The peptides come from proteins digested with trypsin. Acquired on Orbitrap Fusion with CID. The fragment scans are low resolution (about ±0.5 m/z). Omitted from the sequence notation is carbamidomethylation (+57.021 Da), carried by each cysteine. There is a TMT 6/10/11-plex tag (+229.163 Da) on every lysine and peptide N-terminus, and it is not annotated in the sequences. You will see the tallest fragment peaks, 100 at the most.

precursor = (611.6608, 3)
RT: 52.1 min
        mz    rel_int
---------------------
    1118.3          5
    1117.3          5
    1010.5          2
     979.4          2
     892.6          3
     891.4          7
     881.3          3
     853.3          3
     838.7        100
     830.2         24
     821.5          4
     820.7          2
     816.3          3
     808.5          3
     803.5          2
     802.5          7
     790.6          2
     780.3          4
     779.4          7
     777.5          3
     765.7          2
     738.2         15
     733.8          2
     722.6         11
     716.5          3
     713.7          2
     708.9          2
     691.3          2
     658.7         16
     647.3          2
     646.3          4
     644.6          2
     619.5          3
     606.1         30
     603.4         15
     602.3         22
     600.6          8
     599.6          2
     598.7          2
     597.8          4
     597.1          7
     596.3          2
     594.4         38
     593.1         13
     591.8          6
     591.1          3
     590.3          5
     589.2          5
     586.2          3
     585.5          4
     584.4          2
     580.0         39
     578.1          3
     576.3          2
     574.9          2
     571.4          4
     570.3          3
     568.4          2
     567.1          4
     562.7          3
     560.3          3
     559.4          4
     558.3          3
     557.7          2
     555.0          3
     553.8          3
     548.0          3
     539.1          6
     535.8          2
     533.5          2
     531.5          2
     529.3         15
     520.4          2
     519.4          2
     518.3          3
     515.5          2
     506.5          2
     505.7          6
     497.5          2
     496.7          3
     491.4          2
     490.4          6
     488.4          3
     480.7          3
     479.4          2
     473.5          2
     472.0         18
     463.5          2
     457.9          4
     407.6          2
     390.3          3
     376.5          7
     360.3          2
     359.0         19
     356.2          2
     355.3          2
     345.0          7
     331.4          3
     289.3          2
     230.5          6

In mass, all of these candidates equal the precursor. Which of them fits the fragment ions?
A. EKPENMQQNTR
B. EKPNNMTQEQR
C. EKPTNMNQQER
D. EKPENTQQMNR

(A)

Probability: 99%
Fragment ions:
b1 or b2 2+	359.0
y3	390.3
b4 2+	472.0
y4	518.3
b5 2+	529.3
y9 2+	559.4
b6 2+	594.4
y5	646.3
y5 iso1	647.3
b7 2+	658.7
b2	716.5
b8 2+	722.6
y10 2+	738.2
b10 2+	830.2
y7	891.4
y7 iso1	892.6